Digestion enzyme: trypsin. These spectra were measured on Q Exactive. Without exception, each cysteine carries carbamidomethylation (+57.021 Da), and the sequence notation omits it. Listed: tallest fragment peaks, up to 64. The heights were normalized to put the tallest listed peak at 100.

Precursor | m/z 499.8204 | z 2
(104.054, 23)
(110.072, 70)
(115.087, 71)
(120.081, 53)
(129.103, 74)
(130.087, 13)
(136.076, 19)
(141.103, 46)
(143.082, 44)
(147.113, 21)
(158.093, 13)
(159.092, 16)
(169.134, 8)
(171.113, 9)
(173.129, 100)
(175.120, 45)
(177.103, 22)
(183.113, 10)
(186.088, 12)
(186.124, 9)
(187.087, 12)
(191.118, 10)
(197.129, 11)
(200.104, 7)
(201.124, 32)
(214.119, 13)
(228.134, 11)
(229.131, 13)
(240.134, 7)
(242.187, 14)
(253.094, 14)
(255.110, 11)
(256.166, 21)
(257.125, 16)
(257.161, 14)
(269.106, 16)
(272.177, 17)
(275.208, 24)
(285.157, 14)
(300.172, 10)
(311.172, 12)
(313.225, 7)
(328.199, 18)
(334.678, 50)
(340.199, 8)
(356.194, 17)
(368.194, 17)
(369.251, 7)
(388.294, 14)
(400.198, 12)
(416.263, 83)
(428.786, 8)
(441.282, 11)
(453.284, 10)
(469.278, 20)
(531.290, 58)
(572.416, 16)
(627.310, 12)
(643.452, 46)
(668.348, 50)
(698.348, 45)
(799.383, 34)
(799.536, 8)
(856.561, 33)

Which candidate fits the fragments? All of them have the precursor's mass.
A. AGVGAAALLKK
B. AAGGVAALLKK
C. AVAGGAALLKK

It's B: AAGGVAALLKK. Looking at matched b and y ions, we get 8 for A, 12 for B and 7 for C.

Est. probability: 99%
Fragment annotation: {"y1+": 147.113, "y2+": 275.208, "y3+": 388.294, "y5+": 572.416, "y6+": 643.452, "y8+": 799.536, "y9+": 856.561, "y9++": 428.786, "b2+": 143.082, "b3+": 200.104, "b4+": 257.125, "b5+": 356.194, "y1-H2O+": 129.103, "y1-NH3+": 130.087, "a2+": 115.087, "a4+": 229.131, "a5+": 328.199, "internal AGG": 186.088, "internal GGV": 214.119, "internal GVA": 228.134, "internal AAL": 256.166, "internal AGGV": 285.157, "internal AALL": 369.251}